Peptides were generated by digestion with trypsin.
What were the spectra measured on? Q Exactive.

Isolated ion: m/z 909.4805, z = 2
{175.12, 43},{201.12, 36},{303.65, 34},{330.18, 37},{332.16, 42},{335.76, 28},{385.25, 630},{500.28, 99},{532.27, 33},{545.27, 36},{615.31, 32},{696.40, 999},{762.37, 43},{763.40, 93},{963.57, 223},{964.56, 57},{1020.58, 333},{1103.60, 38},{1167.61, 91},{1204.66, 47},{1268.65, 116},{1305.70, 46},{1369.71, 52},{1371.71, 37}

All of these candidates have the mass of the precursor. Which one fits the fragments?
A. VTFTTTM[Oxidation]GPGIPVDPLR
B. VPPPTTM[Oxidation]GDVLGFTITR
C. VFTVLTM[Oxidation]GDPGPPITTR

Best fit: A

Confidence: 0.99
Interpreted peaks: y1 175.12 | b2 201.12 | b3-18 330.18 | y3 385.25 | y4 500.28 | b5-18 532.27 | y6 696.40 | y9 963.57 | y10 1020.58 | y11 1167.61 | y12-64 1204.66 | y12 1268.65 | y13 1369.71